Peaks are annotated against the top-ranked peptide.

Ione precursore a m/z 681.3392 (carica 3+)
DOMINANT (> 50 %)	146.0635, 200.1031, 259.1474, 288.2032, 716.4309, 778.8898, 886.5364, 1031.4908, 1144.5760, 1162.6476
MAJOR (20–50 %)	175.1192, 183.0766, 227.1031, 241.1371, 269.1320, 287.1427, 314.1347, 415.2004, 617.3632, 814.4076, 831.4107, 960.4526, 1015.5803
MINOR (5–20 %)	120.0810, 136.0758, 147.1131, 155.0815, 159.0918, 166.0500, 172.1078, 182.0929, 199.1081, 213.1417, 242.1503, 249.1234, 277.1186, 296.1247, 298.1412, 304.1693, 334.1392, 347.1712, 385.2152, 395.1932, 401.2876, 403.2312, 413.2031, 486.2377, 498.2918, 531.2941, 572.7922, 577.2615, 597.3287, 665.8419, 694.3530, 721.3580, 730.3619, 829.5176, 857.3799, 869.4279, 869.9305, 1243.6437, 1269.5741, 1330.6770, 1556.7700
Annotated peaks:
175.12,y(1)+ +R
288.20,y(2)+ +L
403.23,y(3)+ +D
531.29,y(4)+ +Q
694.35,y(5)+ +Y
831.41,y(6)+ +H
960.45,y(7)+ +E
1031.49,y(8)+ +A
1144.58,y(9)+ +L
572.79,y(9)++
1243.64,y(10)+ +V
1330.68,y(11)+ +S
665.84,y(11)++
730.36,y(12)++ +E
1556.77,y(13)+ +P
778.89,y(13)++
814.41,y(14)++ +A
287.14,b(2)+ +(+26.02)-M(+15.99)L
415.20,b(3)+ +Q
486.24,b(4)+ +A
385.22,y(3)-H2O+
721.36,y(12)-H2O++
869.43,y(15)-H2O++
869.93,y(15)-NH3++
269.13,b(2)-H2O+
146.06,a(1)+
259.15,a(2)+
172.11,internal QA-CO
199.11,internal PE-CO
200.10,internal QA
227.10,internal PE
242.15,internal LQ
296.12,internal PES-H2O
298.14,internal APE
314.13,internal PES
413.20,internal PESV
597.33,internal PESVLA
136.08,imm(Y)
Match: (+26.02)-M(+15.99)LQAPESVLAEHYQDLR
Reliability: 0.80
Neutral mass: 2040.996 Da

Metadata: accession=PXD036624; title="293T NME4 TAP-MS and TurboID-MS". The sample derives from Homo sapiens. Experimental condition: strain: HEK293T; material: cells; treatment: bait: NME4. Peptides were generated by digestion with trypsin. Instrument used: Q Exactive HF. Fragmentation used: HCD.